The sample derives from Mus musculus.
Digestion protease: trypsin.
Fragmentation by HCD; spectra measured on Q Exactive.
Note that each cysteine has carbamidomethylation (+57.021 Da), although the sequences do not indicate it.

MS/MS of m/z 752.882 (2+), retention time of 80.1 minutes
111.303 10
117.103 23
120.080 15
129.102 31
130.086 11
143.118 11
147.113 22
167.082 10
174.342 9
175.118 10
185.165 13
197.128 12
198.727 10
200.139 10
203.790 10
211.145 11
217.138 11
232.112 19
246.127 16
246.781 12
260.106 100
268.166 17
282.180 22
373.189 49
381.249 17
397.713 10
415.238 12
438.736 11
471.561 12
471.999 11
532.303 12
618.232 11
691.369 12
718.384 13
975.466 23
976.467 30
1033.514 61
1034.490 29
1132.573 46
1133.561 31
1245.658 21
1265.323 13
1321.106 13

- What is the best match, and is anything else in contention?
  1) VCIVGSGNWGSAVAK	confident

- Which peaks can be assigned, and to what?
  129.102 (y1-H2O), 130.086 (y1-NH3), 147.113 (y1), 200.139 (y2-H2O), 232.112 (a2), 260.106 (b2), 373.189 (b3), 532.303 (y6), 718.384 (y7), 976.467 (y10), 1033.514 (y11), 1132.573 (y12), 1245.658 (y13)

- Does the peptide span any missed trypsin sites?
  Zero.

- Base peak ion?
  The ion b2 accounts for m/z 260.106: the first 2 residues (VC), charge 1+.

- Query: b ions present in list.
  b2 and b3.

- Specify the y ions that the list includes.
  y1, y6, y7, y10, y11, y12 and y13.